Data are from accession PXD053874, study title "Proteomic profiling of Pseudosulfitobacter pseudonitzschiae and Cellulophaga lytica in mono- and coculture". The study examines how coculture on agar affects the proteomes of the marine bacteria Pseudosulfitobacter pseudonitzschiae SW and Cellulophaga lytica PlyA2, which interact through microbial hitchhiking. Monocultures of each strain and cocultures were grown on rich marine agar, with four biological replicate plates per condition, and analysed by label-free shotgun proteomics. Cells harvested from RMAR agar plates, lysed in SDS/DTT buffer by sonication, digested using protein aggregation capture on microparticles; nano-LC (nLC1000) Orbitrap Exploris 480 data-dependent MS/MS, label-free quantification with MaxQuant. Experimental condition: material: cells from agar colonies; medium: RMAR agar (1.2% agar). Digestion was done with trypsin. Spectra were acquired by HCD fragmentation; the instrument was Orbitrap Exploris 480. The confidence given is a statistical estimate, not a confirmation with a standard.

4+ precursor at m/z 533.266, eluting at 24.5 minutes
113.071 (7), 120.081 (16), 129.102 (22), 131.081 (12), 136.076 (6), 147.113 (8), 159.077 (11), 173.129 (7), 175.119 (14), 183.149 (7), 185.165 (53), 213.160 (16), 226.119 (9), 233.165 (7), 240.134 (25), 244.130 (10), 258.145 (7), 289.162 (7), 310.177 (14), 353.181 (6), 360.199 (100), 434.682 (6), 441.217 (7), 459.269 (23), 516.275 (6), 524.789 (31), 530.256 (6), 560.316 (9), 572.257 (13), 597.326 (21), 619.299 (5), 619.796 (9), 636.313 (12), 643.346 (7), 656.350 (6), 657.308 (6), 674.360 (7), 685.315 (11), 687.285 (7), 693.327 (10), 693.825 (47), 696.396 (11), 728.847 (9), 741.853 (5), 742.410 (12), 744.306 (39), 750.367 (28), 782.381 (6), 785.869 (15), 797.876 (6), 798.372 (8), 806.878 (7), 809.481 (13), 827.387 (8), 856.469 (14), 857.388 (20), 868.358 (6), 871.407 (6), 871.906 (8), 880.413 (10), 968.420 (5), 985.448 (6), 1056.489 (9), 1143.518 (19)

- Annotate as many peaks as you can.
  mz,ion
175.12,y1
289.16,y2
360.20,y3
459.27,y4
560.32,y5
674.36,y6
806.88,y14 2+
880.41,y15 2+
159.08,b2
258.15,b3
619.80,b11 2+
693.33,b12 2+
728.85,b13 2+
785.87,b14 2+
656.35,y6-H2O
797.88,y14-H2O 2+
798.37,y14-NH3 2+
871.41,y15-H2O 2+
871.91,y15-NH3 2+
240.13,b3-H2O
827.39,b15-H2O 2+
131.08,a2
120.08,imm(F)

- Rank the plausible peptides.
  GTVLFTTHDHEFANTVANR - near certain, 99%
Likely co-fragmented peptide: VIDKSAQLGDMMYK (3+, m/z 533.60): y1 147.11, b2 213.16, y2 310.18, y3 441.22, y4 572.26, y5 687.29, b7 742.41, y6 744.31, y7 857.39, y8 985.45, y9 1056.49, y10 1143.52